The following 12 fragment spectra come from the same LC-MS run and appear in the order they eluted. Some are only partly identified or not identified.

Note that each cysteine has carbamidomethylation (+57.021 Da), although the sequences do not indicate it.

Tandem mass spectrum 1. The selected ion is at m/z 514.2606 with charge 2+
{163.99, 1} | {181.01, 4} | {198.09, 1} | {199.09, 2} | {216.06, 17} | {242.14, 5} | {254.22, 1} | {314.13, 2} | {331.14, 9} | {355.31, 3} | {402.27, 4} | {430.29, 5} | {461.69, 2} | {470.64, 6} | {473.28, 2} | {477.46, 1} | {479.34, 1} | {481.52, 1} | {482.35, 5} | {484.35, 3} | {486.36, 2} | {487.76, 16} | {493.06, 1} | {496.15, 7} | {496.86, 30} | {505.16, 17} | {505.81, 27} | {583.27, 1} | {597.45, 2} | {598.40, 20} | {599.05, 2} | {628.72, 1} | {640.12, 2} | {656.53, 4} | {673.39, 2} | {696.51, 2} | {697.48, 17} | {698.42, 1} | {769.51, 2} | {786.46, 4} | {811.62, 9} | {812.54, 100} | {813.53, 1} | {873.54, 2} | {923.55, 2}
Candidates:
1. SQDVNELSK(+8) (confidence 99%)
Calculated mass: 1026.5073 Da | Residues the ladder does not order: S1-Q2
Peaks accounted for: b2-NH3 = 199.09 | b2 = 216.06 | y2 = 242.14 | b3 = 331.14 | y3 = 355.31 | a4 = 402.27 | b4 = 430.29 | y4 = 484.35 | p-H2O(2+) = 505.16 | y5 = 598.40 | b6 = 673.39 | y6 = 697.48 | y6 isotope = 698.42 | b7-NH3 = 769.51 | b7 = 786.46 | y7 = 812.54 | y7 isotope = 813.53 | b8 = 873.54

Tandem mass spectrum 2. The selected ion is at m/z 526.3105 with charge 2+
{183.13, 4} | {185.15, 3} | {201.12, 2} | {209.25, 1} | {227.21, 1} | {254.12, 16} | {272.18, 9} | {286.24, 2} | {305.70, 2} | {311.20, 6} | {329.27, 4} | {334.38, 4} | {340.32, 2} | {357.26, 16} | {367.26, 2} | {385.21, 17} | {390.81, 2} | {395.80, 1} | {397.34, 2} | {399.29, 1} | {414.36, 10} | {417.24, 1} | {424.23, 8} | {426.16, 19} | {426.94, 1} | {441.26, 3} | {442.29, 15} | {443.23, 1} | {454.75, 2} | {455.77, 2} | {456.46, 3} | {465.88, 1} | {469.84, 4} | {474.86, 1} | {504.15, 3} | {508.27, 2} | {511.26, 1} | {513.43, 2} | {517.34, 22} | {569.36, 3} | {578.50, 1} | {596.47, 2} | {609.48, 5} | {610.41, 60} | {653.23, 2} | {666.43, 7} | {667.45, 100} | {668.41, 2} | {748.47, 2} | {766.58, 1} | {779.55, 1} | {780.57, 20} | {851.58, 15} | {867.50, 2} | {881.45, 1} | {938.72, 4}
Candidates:
1. LSALGPGGLTR(+10) (confidence 99%)
Calculated mass: 1050.6061 Da | Residues the ladder does not order: G8-T10
Peaks accounted for: b2-H2O = 183.13 | y1 = 185.15 | b2 = 201.12 | b3-H2O = 254.12 | b3 = 272.18 | y6(2+) = 305.70 | y7(2+) = 334.38 | a4 = 357.26 | b4 = 385.21 | a5 = 414.36 | b5-H2O = 424.23 | y9(2+) = 426.16 | b5 = 442.29 | b5 isotope = 443.23 | y4 = 456.46 | y10(2+) = 469.84 | y5 = 513.43 | p-H2O(2+) = 517.34 | y6 = 610.41 | y7 = 667.45 | y7 isotope = 668.41 | y8 = 780.57 | y9 = 851.58 | y10 = 938.72

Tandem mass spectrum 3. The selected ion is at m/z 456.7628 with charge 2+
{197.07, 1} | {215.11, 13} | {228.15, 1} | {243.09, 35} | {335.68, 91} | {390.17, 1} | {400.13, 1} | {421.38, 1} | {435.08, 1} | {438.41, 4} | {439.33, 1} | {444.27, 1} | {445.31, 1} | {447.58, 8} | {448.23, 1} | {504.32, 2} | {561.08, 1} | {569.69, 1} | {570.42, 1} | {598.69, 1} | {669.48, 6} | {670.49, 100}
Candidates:
1. IEPGAFIR(+10) (confidence 70%)
Peaks accounted for: a2 = 215.11 | b2 = 243.09 | y6(2+) = 335.68 | y6 = 670.49

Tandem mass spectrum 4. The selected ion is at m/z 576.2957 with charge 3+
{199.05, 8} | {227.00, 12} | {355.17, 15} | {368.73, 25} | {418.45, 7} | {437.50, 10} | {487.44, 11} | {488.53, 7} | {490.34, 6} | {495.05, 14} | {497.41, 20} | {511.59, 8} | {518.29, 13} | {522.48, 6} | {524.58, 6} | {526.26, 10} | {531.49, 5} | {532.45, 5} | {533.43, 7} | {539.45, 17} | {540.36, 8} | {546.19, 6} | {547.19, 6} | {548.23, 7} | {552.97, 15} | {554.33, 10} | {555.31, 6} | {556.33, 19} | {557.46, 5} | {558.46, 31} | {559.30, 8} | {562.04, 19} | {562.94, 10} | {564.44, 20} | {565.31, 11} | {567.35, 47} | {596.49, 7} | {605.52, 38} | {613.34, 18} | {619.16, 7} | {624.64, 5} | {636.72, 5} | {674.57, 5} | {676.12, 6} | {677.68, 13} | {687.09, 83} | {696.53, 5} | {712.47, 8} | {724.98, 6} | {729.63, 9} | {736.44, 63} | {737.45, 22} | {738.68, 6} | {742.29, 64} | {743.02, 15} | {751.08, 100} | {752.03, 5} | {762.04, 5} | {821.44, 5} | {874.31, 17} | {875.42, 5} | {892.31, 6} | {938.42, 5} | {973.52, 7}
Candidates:
1. (+26)-AEQYSEGTVPLHTLR (confidence 85%)
Calculated mass: 1725.8686 Da | Residues the ladder does not order: A1-E2, G7-T8, P10-L11, H12-R15
Peaks accounted for: a2 = 199.05 | b2 = 227.00 | b3 = 355.17 | y6(2+) = 368.73 | y7(2+) = 418.45 | b9-H2O(2+) = 487.44 | y9(2+) = 497.41 | b4 = 518.29 | y4 = 526.26 | y10-H2O(2+) = 552.97 | y10(2+) = 562.04 | y11(2+) = 605.52 | y12(2+) = 687.09 | y6 = 736.44 | y6 isotope = 737.45 | y13(2+) = 751.08 | b8-H2O = 874.31 | b8-H2O isotope = 875.42 | b8 = 892.31 | b9-H2O = 973.52

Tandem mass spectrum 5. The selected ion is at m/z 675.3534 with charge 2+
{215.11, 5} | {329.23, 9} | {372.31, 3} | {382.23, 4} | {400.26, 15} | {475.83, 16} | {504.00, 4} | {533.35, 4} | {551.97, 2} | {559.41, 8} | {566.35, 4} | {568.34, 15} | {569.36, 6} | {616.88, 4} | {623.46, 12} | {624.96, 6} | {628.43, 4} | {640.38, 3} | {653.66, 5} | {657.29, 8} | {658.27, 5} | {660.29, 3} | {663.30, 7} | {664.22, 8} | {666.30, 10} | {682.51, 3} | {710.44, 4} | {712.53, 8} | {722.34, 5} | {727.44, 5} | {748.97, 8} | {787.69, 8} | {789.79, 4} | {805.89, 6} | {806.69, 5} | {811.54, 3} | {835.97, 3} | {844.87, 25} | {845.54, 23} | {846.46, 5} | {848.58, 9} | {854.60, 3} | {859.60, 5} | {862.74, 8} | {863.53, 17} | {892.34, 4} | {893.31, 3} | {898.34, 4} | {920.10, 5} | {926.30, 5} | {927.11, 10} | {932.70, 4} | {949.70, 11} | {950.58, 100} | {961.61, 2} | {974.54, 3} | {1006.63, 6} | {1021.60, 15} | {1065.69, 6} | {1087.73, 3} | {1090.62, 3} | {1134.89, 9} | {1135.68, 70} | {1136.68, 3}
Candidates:
1. TINAPMVGTFYK(+8) (confidence 99%)
Calculated mass: 1348.6941 Da | Residues the ladder does not order: P5-M6, T9-K12
Peaks accounted for: b3 = 329.23 | a4 = 372.31 | b4-H2O = 382.23 | b4 = 400.26 | y8(2+) = 475.83 | y4 = 566.35 | y10(2+) = 568.34 | y5 = 623.46 | y11(2+) = 624.96 | b6 = 628.43 | p-H2O(2+) = 666.30 | b7-NH3 = 710.44 | b7 = 727.44 | y8 = 950.58 | y9 = 1021.60 | y10 = 1135.68 | y10 isotope = 1136.68

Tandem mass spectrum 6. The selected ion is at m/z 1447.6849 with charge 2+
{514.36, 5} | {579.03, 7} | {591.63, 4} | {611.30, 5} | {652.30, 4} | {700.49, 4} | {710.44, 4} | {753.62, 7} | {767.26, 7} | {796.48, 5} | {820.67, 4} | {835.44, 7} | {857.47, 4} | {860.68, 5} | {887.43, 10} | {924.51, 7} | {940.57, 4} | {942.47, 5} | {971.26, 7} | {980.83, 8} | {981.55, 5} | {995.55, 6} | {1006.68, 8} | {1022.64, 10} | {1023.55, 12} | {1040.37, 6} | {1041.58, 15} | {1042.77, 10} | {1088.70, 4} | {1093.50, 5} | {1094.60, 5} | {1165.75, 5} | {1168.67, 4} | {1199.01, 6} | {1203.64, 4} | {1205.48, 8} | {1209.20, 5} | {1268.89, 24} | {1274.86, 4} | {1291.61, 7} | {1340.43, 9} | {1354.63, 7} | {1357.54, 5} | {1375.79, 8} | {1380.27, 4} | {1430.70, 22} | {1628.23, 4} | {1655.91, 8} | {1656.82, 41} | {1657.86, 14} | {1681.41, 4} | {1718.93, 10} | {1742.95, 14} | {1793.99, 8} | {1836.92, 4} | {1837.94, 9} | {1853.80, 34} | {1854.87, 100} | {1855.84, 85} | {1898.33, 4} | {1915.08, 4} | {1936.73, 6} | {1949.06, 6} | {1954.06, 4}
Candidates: unidentified

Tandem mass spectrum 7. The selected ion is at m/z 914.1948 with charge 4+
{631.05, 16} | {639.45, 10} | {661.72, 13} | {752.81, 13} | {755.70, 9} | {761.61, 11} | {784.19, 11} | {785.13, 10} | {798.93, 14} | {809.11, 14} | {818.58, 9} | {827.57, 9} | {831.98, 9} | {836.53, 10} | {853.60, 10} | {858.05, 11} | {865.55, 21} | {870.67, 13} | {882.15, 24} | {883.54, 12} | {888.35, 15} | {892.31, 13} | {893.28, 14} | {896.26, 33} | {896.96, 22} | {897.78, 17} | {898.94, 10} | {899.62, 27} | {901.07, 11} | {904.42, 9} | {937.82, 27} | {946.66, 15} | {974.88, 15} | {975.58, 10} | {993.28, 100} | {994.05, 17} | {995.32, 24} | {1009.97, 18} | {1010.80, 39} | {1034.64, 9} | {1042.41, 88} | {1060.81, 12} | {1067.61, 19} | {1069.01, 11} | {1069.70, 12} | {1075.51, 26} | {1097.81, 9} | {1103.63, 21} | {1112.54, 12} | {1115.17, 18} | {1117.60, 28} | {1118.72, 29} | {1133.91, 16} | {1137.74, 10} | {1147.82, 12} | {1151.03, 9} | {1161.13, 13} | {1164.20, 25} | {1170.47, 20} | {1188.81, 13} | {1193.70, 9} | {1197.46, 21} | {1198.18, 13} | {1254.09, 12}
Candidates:
1. SIEAHPN(deam)ATVQFNHEVVDFEQLSNGQWEVTVK (confidence 50%)
2. SIEAHPNATVQFN(deam)HEVVDFEQLSNGQWEVTVK (confidence 5%)
3. SIEAHPNATVQ(deam)FNHEVVDFEQLSNGQWEVTVK (confidence 5%)
Peaks accounted for, taking the likeliest candidate: y6 = 761.61 | b16(2+) = 888.35 | b9-H2O = 904.42 | y8 = 946.66 | b19(2+) = 1069.01 | b21(2+) = 1197.46 | b22(2+) = 1254.09

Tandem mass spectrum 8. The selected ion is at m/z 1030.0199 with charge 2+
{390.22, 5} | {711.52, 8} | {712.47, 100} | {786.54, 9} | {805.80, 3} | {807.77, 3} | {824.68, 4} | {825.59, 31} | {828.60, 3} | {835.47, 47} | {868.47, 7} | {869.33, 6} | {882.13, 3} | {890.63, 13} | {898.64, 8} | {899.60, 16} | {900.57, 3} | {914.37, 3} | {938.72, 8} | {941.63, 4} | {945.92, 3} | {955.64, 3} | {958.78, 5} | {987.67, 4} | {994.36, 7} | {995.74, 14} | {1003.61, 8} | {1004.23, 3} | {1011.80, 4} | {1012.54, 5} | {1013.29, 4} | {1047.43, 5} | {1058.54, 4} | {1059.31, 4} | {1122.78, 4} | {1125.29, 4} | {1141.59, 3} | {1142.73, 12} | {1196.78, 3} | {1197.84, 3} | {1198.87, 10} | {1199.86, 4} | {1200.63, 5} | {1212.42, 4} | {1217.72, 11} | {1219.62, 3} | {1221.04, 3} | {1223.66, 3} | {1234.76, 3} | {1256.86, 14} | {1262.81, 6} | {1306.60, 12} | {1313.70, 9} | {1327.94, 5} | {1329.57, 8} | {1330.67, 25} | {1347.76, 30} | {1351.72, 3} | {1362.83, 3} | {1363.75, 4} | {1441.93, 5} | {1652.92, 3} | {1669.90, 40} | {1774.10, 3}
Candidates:
1. NFQPMNANFGLLPSLETR(+10) (confidence 99%)
Calculated mass: 2058.0232 Da | Residues the ladder does not order: N1-Q3, P4-M5, P13-E16, T17-R18
Peaks accounted for: b3 = 390.22 | y6 = 712.47 | b7-NH3 = 786.54 | y7 = 825.59 | y15(2+) = 835.47 | y16-H2O(2+) = 890.63 | y16(2+) or b8-H2O = 899.60 | y8 = 938.72 | y9 = 995.74 | y10 = 1142.73 | b11-NH3 = 1217.72 | b11 = 1234.76 | y11 = 1256.86 | y12 = 1327.94 | b12-NH3 = 1330.67 | b12 = 1347.76 | y13 = 1441.93 | y15-NH3 = 1652.92 | y15 = 1669.90 | b16 = 1774.10

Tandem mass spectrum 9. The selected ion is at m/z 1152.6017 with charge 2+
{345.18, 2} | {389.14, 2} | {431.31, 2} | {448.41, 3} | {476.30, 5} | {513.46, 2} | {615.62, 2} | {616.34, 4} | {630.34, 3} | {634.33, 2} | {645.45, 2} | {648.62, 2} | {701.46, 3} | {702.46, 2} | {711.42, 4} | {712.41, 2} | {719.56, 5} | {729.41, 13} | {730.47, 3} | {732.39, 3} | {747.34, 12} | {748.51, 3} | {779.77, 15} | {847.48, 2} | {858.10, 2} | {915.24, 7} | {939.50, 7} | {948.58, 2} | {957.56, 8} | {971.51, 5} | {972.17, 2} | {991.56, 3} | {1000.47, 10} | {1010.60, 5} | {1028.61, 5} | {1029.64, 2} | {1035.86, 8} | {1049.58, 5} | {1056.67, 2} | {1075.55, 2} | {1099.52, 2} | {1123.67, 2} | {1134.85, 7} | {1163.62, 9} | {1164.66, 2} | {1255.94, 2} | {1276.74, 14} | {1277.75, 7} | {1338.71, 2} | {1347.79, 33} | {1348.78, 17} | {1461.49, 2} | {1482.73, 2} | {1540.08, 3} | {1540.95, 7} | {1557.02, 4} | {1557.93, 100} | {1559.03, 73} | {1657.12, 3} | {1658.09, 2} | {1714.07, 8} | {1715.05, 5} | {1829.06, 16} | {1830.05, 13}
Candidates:
1. SFAGIN(deam)GVPIALNTTDTEEIIK (confidence 90%)
Calculated mass: 2303.1897 Da | Residues the ladder does not order: S1-F2, A3-G4, P9-I10, T17-K22
Peaks accounted for: b4-H2O = 345.18 | a5 = 448.41 | b5 = 476.30 | b7-H2O = 630.34 | a8 = 719.56 | b8-H2O = 729.41 | y6 = 732.39 | b8 = 747.34 | b8 isotope = 748.51 | y14(2+) = 779.77 | y7 = 847.48 | y17(2+) = 915.24 | b10-H2O = 939.50 | y8 = 948.58 | b10 = 957.56 | y18(2+) = 971.51 | y19(2+) or a11 = 1000.47 | b11-H2O = 1010.60 | b11 = 1028.61 | b11 isotope = 1029.64 | y20(2+) = 1035.86 | y9 = 1049.58 | b12-H2O = 1123.67 | y10 = 1163.62 | y10 isotope = 1164.66 | y11 = 1276.74 | y11 isotope = 1277.75 | b14-H2O = 1338.71 | y12 = 1347.79 | y12 isotope = 1348.78 | y14-NH3 = 1540.95 | y14 = 1557.93 | y14 isotope = 1559.03 | y15 = 1657.12 | y15 isotope = 1658.09 | y16 = 1714.07 | y16 isotope = 1715.05 | y17 = 1829.06 | y17 isotope = 1830.05

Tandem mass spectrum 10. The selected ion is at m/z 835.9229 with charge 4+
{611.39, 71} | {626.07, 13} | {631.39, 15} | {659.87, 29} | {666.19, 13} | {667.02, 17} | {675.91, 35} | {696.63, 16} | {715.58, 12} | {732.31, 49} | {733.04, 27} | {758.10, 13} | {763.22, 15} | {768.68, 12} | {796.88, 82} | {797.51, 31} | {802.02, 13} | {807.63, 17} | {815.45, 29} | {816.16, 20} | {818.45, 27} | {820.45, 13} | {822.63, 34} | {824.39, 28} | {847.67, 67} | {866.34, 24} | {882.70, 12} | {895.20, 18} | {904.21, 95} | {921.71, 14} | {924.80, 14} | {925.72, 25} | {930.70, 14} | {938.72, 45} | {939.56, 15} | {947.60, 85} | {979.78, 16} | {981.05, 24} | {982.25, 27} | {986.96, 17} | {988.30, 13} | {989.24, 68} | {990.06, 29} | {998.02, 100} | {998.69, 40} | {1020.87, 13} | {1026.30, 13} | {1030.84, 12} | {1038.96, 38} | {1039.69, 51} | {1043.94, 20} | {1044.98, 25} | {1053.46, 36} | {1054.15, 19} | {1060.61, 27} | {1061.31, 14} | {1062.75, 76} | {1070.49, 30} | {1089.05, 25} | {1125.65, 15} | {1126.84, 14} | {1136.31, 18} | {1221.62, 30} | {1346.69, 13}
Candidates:
1. FVK(+8)DDLNDDFETSLTELEPLEK(+8)DAYIVR(+10) (confidence 99%)
Calculated mass: 3339.6609 Da | Residues the ladder does not order: F1-D9, T15-L17, P19-E21, K22-D23, A24-R28
Peaks accounted for: y10(2+) = 611.39 | y5 = 631.39 | y11(2+) = 675.91 | b14(2+) = 824.39 | y14(2+) = 847.67 | y7 = 882.70 | y15(2+) = 904.21 | y16(2+) = 947.60 | y25(3+) or b17-H2O(2+) = 986.96 | y17(2+) = 998.02 | b18(2+) = 1060.61 | y18(2+) = 1062.75 | b9 = 1070.49 | y19(2+) = 1136.31 | y10 = 1221.62 | b11 = 1346.69

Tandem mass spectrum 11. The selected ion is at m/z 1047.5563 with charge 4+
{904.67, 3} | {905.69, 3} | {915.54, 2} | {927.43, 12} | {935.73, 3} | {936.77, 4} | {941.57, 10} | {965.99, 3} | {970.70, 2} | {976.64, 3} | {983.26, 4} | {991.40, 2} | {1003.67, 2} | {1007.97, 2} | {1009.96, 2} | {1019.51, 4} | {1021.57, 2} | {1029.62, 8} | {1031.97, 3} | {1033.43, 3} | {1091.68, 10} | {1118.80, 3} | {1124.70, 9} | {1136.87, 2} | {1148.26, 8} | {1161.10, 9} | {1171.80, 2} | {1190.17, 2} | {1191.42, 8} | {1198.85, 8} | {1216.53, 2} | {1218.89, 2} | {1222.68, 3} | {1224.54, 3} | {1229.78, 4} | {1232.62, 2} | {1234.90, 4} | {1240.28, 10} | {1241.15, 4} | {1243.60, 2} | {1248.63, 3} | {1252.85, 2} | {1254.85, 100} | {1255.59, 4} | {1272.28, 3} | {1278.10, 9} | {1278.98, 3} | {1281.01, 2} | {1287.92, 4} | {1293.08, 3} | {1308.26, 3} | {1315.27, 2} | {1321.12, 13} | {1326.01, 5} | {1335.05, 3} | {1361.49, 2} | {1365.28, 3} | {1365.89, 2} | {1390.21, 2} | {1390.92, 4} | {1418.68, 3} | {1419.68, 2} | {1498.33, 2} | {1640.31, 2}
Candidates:
1. LVNVPALSDVETINNVLTTLN(deam)ADVTYKKDENAVVVDATK (confidence 15%)
2. LVNVPALSDVETINNVLTTLNADVTYKKDEN(deam)AVVVDATK (confidence 15%)
3. LVNVPALSDVETIN(deam)NVLTTLNADVTYKKDENAVVVDATK (confidence 5%)
4. LVNVPALSDVETINN(deam)VLTTLNADVTYKKDENAVVVDATK (confidence 5%)
Peaks accounted for, taking the likeliest candidate: b30(3+) = 1091.68 | y21(2+) = 1148.26 | y32(3+) = 1161.10 | y26(2+) = 1418.68

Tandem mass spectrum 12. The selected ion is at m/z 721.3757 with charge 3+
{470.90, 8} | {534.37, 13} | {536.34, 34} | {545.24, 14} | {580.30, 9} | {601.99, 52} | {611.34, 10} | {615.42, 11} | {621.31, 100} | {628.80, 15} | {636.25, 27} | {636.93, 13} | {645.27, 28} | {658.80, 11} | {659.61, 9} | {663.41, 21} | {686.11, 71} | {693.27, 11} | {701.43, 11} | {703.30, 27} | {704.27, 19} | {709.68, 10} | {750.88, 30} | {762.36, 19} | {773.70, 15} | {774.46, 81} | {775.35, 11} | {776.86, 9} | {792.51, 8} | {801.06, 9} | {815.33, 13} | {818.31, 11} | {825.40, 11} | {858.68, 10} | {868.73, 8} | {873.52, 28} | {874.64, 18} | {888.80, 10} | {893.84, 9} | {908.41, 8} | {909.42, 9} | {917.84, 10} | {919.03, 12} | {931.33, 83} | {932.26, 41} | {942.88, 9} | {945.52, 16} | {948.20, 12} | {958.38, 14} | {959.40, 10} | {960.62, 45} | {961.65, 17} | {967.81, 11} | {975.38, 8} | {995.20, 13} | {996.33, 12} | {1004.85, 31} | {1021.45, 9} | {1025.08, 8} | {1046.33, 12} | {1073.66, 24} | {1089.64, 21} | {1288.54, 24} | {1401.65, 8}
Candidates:
1. QFENEIQSLISVYDDILK(+8) (confidence 90%)
Calculated mass: 2161.1034 Da | Residues the ladder does not order: Q1-I6, Q7-L9, D14-I16
Peaks accounted for: b9-H2O(2+) = 536.34 | b9(2+) = 545.24 | b10(2+) = 601.99 | y5 = 611.34 | b12-H2O(2+) = 686.11 | y12(2+) = 701.43 | y6 = 774.46 | y6 isotope = 775.35 | y7 = 873.52 | y7 isotope = 874.64 | b16(2+) = 948.20 | y8 = 960.62 | y8 isotope = 961.65 | b17(2+) = 1004.85 | y9 = 1073.66 | b9 = 1089.64 | y12 = 1401.65

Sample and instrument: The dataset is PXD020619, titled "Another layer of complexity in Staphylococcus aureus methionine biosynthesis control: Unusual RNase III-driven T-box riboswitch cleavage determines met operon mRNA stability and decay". Biological source: Staphylococcus aureus subsp. aureus str. Newman. Cleavage enzyme: trypsin. The technique used to fragment the peptides was CID. Fragment masses are of low resolution, good to about 0.5 m/z.